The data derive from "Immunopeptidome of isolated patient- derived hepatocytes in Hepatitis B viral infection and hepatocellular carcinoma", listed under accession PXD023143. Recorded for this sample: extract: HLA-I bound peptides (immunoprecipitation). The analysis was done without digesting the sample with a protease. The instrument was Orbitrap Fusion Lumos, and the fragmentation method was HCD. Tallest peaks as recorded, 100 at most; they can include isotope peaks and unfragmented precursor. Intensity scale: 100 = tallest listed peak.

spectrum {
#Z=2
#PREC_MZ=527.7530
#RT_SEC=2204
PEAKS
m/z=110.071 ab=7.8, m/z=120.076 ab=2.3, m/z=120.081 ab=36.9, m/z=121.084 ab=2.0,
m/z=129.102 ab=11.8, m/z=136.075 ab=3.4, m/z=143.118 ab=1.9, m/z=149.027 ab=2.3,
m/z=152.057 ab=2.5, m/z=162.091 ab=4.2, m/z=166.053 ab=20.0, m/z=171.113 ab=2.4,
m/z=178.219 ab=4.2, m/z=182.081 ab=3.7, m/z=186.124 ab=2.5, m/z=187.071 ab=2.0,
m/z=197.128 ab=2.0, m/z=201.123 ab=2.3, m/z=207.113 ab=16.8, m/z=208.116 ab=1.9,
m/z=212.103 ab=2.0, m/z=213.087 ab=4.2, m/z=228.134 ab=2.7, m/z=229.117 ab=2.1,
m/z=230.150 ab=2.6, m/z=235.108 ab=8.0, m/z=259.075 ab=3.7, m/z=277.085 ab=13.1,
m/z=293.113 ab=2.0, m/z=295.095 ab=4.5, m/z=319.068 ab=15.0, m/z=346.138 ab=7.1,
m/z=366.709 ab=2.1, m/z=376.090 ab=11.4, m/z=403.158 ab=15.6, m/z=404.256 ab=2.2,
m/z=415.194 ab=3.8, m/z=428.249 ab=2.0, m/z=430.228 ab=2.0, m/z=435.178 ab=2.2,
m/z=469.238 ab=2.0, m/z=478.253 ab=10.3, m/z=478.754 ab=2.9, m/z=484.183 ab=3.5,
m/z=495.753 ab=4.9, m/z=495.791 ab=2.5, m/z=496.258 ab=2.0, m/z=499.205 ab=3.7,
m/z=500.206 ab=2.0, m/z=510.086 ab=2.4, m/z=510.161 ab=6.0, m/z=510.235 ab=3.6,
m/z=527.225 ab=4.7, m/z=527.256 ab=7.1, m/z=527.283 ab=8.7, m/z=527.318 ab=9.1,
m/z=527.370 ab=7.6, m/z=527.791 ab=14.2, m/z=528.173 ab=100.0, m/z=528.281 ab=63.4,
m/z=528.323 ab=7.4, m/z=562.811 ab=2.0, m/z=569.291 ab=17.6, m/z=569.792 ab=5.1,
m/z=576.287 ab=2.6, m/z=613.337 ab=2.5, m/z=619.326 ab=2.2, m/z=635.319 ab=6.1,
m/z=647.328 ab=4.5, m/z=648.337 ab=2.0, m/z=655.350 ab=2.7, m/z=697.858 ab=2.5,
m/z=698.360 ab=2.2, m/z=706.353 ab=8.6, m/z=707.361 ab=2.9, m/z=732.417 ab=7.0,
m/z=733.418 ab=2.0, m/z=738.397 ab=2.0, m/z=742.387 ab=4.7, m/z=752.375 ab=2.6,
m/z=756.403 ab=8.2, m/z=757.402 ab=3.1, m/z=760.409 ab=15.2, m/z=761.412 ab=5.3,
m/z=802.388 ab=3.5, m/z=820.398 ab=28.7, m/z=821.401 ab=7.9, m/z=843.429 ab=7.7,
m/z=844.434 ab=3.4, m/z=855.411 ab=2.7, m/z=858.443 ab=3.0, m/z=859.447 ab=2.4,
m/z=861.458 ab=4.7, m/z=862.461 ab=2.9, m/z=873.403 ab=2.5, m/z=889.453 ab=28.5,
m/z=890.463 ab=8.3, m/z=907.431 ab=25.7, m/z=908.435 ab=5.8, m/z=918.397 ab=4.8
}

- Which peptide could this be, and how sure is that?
  FSNARALEM(+15.99)
Match confidence: near certain, 99%

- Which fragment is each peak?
  120.081 [Imm-F]; 121.084 [Imm-F 13C]; 166.053 [y1]; 207.113 [a2]; 208.116 [a2 13C]; 235.108 [b2]; 277.085 [y2-H2O]; 295.095 [y2]; 403.158 [b4-NH3]; 495.753 [precursor-CH4SO++]; 496.258 [precursor-CH4SO++ 13C]; 576.287 [b5]; 635.319 [y5]; 647.328 [b6]; 706.353 [y6]; 707.361 [y6 13C]; 732.417 [a7]; 733.418 [a7 13C]; 756.403 [y7-CH4SO]; 757.402 [y7-CH4SO 13C]; 760.409 [b7]; 761.412 [b7 13C]; 802.388 [y7-H2O]; 820.398 [y7]; 821.401 [y7 13C]; 843.429 [y8-CH4SO]; 844.434 [y8-CH4SO 13C]; 861.458 [a8]; 862.461 [a8 13C]; 889.453 [b8]; 890.463 [b8 13C]; 907.431 [y8]; 908.435 [y8 13C]